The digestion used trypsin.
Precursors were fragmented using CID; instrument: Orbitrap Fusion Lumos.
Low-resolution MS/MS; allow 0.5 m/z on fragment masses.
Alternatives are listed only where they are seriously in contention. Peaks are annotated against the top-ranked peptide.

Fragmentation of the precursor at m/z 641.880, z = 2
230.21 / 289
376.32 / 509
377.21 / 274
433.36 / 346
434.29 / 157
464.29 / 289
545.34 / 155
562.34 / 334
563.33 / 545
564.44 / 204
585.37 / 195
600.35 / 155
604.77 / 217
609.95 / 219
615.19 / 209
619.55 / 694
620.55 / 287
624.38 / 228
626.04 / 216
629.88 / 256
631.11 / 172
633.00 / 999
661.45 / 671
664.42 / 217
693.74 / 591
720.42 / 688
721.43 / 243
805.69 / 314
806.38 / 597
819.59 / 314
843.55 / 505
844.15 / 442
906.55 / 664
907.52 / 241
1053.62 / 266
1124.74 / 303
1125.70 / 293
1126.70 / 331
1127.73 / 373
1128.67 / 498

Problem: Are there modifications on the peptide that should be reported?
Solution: Yes; a TMT 6/10/11-plex tag on the N-terminus and a TMT 6/10/11-plex tag on K7.

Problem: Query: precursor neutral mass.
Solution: 1281.745 Da [(m/z − 1.00728) × 2].

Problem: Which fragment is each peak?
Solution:
y1 376.32
y2 562.34
y3 619.55
y4 720.42
y5 819.59
y6 906.55
b1 377.21
b2 464.29
b3 563.33
b4 664.42
b5 721.43
b6 907.52
b3-H2O or y2-NH3 545.34
prec-H2O^2 633.00
b3 isotope 564.44
y3 isotope 620.55

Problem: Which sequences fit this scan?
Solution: (tmt)-FSVTGWK(tmt) - 99%

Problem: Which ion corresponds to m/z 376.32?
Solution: mz=376.32; ion=y1; description=the last residue (K), charge 1+

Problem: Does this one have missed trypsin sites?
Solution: None.

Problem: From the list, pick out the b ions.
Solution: b1, b2, b3, b4, b5 and b6.

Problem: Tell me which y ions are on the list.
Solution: y1, y2, y3, y4, y5 and y6.